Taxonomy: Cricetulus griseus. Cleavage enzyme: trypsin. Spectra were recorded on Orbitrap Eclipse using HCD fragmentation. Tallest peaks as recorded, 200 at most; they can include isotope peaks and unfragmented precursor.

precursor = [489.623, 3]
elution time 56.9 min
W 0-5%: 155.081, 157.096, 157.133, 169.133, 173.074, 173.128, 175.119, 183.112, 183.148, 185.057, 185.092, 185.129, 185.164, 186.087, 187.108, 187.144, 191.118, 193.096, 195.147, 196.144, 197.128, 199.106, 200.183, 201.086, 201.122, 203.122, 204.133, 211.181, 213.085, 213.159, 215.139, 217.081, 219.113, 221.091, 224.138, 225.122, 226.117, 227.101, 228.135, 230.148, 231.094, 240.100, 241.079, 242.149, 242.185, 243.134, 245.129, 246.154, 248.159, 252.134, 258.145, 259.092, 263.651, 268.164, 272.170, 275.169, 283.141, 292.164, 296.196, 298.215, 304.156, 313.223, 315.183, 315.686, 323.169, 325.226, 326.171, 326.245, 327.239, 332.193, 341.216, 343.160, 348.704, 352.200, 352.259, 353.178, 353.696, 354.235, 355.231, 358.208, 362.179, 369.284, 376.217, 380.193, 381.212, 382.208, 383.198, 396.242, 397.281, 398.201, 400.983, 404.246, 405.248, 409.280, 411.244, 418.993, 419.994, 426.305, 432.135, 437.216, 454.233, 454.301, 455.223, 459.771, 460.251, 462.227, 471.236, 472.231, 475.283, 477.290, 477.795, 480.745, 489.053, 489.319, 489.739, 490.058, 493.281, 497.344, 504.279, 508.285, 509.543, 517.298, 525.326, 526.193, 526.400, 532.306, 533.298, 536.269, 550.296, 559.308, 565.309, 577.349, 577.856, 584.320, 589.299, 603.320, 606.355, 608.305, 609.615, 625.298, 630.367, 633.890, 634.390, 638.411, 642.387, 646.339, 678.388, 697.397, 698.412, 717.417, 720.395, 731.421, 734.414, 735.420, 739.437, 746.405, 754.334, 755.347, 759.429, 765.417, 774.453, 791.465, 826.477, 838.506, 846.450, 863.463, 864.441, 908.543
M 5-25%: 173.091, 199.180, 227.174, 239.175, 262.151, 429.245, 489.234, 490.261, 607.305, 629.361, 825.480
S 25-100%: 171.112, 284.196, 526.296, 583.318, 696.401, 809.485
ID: AELSLKPVPGAGVTK
Match probability: 90%
Molecular formula: C66H115N17O20
Calculated monoisotopic mass: 1465.8504 Da
Share of listed intensity explained: 10%
Bond coverage: 11 of 14
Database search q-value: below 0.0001
Protein match: Zinc finger CCCH domain-containing protein 7A isoform X1 (Zc3h7a, A0A9J7GAP7)
Location: 181-195
Measured neutral mass: 1465.847 Da
Fragment annotation: 173.091 -> a2 | 201.086 -> b2 | 230.148 -> y2-18 | 248.159 -> y2 | 258.145 -> y6-17(2+) | 315.183 -> y7(2+) | 315.686 -> y7(2+) M+1 | 404.246 -> y4 | 411.244 -> b8-17(2+) | 459.771 -> b9-17(2+) | 475.283 -> y5 | 477.290 -> y10(2+) | 477.795 -> y10(2+) M+1 | 532.306 -> y6 | 577.349 -> y12(2+) | 577.856 -> y12(2+) M+1 | 629.361 -> y7 | 630.367 -> y7 M+1 | 633.890 -> y13(2+) | 634.390 -> y13(2+) M+1 | 698.412 -> y14(2+) | 739.437 -> b7 | 825.480 -> y9 | 826.477 -> y9 M+1 | 838.506 -> b8